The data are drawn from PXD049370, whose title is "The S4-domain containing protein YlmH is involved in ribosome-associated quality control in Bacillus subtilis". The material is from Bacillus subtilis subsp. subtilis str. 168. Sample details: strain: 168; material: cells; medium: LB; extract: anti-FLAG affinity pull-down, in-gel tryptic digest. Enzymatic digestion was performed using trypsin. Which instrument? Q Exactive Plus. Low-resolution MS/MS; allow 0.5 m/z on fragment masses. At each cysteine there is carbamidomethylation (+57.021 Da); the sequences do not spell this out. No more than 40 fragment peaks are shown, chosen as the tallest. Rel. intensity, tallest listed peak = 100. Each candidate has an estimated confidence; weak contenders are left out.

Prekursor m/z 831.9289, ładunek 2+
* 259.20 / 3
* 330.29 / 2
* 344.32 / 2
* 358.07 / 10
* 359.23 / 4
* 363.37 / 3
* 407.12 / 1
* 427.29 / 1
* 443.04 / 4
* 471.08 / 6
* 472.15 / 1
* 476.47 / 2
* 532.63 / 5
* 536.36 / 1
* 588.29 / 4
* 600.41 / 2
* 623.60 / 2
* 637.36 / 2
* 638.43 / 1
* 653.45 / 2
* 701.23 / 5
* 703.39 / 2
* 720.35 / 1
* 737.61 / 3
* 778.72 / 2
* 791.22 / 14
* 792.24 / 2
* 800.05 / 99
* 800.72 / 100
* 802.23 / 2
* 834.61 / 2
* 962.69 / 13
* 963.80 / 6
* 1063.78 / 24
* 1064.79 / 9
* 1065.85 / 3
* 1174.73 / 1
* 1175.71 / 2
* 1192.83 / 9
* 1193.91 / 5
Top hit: [Gln->pyro-Glu]-QM[Oxidation]VLETKPNFLSTR
ID confidence: 99%
Also possible: none
Chemical formula: C73H119N19O23S
Monoisotopic mass: 1661.8447 Da
Precursor mass error: -0.9 ppm
Intensity explained: 25%
Cleavages seen: 9 of 13
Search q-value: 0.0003
Source protein: Transcription termination factor Rho (rho, Q03222)
Taxon: Bacillus subtilis
Observed mass: 1661.843 Da
Residues the ladder does not order: Q1-M2, N9-F10, S12-R14
Assignments: b2+ at 259.20 | a3+ at 330.29 | y3+ at 363.37 | y4+ at 476.47 | y9++ at 532.63 | b5+ at 600.41 | y11++ at 653.45 | y6+ at 737.61 | y7+ at 834.61 | y8+ at 962.69 | y8+ M+1 at 963.80 | y9+ at 1063.78 | y9+ M+1 at 1064.79 | y10-H2O+ at 1174.73 | y10+ at 1192.83 | y10+ M+1 at 1193.91